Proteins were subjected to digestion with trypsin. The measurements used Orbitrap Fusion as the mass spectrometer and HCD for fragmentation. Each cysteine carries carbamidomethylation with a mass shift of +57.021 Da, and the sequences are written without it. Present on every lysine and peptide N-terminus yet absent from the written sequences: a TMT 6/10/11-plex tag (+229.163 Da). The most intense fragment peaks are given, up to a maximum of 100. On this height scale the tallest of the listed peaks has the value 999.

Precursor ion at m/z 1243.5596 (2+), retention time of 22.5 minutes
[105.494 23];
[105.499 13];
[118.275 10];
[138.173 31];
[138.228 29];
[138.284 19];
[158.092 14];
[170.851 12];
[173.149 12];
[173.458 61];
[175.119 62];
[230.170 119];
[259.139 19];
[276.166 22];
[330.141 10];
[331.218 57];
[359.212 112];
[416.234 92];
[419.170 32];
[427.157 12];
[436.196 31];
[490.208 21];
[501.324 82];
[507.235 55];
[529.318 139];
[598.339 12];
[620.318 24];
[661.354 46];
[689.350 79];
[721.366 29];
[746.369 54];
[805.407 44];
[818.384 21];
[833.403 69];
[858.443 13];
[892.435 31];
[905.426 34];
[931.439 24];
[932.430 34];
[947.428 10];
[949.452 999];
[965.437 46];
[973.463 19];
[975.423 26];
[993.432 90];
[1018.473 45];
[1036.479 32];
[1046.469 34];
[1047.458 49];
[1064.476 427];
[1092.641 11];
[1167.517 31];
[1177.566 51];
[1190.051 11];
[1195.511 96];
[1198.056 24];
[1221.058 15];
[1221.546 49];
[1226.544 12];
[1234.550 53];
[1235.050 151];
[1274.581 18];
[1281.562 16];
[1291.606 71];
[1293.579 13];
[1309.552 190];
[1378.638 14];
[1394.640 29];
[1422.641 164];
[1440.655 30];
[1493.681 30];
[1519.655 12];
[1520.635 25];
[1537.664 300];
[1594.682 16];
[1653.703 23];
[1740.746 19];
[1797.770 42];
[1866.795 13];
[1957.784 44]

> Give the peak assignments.
y9 = 949.452; b8 = 1064.476; b12 = 1537.664; b10 = 1309.552; b11 = 1422.641; parent-NH3++ = 1235.050; b3 = 529.318; intact tag = 230.170; b1 = 359.212; b9 = 1195.511; b2 = 416.234; b7 = 993.432; a3 = 501.324; b4 = 689.350; y12 = 1291.606; b6 = 833.403; y1 = 175.119; a1 = 331.218; y4 = 507.235; b5 = 746.369; parent-H2O++ = 1234.550; y11 = 1177.566; y10-NH3 = 1047.458; a7 = 965.437; a4 = 661.354; y18 = 1957.784; a6 = 805.407; y17 = 1797.770; y9-NH3 = 932.430; b8-H2O = 1046.469; a8 = 1036.479; y3-NH3 = 419.170; y3 = 436.196; y8 = 892.435; a9 = 1167.517; y14 = 1493.681; a11 = 1394.640; y6 = 721.366; b7-H2O = 975.423; b12-NH3 = 1520.635; y5 = 620.318; y9-H2O = 931.439; y15 = 1653.703; y2 = 276.166; y7-NH3 = 818.384; y4-NH3 = 490.208; y16 = 1740.746; y2-NH3 = 259.139; y12-NH3 = 1274.581; a10 = 1281.562; b13 = 1594.682; y1-NH3 = 158.092; b16 = 1866.795; b12-H2O = 1519.655; int GGNT = 330.141

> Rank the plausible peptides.
EGICGSCAMNIN(+0.98)GGNTLACTR, probability 0.99

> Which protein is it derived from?
Succinate dehydrogenase [ubiquinone] iron-sulfur subunit, mitochondrial (SDHB, P21912), residues 95 to 115.

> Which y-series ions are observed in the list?
y1, y2, y3, y4, y5, y6, y8, y9, y11, y12, y14, y15, y16, y17 and y18.

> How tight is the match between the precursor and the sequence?
That is an error of +1.0 ppm, since the calculated m/z is 1243.5583.

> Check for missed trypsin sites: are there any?
Zero.